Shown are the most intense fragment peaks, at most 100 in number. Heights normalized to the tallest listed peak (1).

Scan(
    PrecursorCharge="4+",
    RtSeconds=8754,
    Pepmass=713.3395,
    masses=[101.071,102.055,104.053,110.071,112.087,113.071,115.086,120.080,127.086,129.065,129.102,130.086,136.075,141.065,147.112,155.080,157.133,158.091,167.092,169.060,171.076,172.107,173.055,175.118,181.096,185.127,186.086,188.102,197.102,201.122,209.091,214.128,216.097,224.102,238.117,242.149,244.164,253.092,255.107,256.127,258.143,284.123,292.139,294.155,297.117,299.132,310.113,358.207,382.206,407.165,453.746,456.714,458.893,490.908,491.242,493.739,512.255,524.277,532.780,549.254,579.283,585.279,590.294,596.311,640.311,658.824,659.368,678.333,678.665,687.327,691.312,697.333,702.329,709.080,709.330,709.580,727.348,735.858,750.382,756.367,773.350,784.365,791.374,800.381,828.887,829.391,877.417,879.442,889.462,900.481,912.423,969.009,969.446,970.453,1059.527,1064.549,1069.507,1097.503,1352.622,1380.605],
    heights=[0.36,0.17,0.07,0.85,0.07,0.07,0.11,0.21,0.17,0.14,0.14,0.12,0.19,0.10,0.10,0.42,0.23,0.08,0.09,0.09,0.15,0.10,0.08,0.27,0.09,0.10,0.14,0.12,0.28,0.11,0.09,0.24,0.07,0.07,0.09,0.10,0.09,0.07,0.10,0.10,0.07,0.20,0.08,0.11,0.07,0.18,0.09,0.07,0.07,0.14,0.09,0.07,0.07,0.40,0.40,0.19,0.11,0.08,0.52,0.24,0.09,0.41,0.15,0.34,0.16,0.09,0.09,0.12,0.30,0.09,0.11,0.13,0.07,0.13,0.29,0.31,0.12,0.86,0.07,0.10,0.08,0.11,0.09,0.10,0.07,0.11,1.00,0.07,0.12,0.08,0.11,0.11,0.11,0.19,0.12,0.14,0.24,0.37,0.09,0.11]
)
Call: GRP[Oxidation]GQQGSQGQPGEPGHDGTPGRP[Oxidation]GPPGR (speculative); else GRP[Oxidation]GQQGSQGQPGEPGHDGTPGRPGPP[Oxidation]GR (speculative)
Precursor neutral mass: 2849.329 Da
Interpreted peaks (top candidate):
Q immonium: 101.07
E immonium: 102.06
H immonium: 110.07
R-NH3 immonium: 112.09
int. PG-CO: 127.09
int. PG: 155.08
y1-NH3: 158.09
int. P[Oxidation]G: 171.08
int. DG: 173.06
y1: 175.12
int. GQ: 186.09
int. SQ-CO: 188.10
b2-NH3: 197.10
b2: 214.13
int. SQ: 216.10
int. GTP-H2O: 238.12
int. HD: 253.09
int. GTP: 256.13
int. PGE: 284.12
int. PGH: 292.14
int. P[Oxidation]GQ: 299.13
int. GHD: 310.11
int. PGHD: 407.17
y9++: 453.75
b9++: 456.71
y15+++: 490.91
y15+++ isotope: 491.24
b5: 512.26
y11++: 532.78
b11++: 549.25
y6-NH3: 579.28
y18+++: 585.28
y12++: 590.29
y6: 596.31
b6: 640.31
y13++: 658.82
y14-H2O++: 678.33
y14++: 687.33
b7: 697.33
precursor-NH3++++: 709.08
precursor-NH3++++ isotope: 709.33
precursor-NH3++++ 2nd isotope: 709.58
y15-NH3++: 727.35
y15++: 735.86
a8: 756.37
b8: 784.37
y16-H2O++: 791.37
y16++: 800.38
y17++: 828.89
y17++ isotope: 829.39
y18++: 877.42
y9-NH3: 889.46
b9: 912.42
b10: 969.45
y11: 1064.55
a11: 1069.51
b11: 1097.50
a14: 1352.62
b14: 1380.61

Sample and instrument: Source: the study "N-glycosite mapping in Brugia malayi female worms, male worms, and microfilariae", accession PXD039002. Organism: Brugia malayi. Experimental condition: material: whole worms; time: adult male; treatment: PNGase F deglycosylation in 18O water; extract: total tryptic peptides (no enrichment). Digestion protease: trypsin. Spectra were acquired on Q Exactive.